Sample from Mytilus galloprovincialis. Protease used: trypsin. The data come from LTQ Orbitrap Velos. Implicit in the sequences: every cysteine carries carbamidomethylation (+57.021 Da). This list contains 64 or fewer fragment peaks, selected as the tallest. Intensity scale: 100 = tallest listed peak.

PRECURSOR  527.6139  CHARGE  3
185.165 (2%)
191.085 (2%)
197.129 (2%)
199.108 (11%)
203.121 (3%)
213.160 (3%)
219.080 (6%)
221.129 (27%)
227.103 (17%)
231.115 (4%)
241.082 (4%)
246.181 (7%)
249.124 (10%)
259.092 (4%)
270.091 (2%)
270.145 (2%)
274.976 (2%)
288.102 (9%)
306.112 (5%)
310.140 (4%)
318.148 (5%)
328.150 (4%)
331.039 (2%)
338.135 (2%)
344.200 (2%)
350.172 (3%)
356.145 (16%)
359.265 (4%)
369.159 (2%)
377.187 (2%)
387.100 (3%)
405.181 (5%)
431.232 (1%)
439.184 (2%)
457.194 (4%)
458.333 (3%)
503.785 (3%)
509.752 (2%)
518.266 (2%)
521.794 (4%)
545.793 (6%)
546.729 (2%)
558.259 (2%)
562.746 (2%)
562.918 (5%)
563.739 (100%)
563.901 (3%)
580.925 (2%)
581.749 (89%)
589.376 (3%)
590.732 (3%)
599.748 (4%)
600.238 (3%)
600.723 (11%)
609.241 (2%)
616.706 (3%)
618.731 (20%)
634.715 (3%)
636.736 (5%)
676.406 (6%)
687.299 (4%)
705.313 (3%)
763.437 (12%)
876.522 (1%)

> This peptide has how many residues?
Residue count: 14.

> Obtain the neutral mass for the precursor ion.
That works out to 1579.820 Da: (m/z − 1.00728) × 3.

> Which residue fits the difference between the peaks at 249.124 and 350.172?
The distance between the peaks is 101.048, which fits the residue mass of threonine (T), 101.048.

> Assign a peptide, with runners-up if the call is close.
1) TFTPEEISSMVLVK 99%

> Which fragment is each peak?
246.181 -> y2, 359.265 -> y3, 458.333 -> y4, 589.376 -> y5, 676.406 -> y6, 763.437 -> y7, 876.522 -> y8, 249.124 -> b2, 350.172 -> b3, 705.313 -> b6, 231.115 -> b2-H2O, 558.259 -> b5-H2O, 687.299 -> b6-H2O, 221.129 -> a2

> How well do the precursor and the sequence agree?
We calculate m/z 527.6129, so the error is +2.0 ppm.

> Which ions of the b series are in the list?
b2, b3 and b6.

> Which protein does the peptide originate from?
Heat shock protein 70 (hsp70, Q4W8C7), residues 166 to 179; the same sequence is also encoded elsewhere (other genes: 5).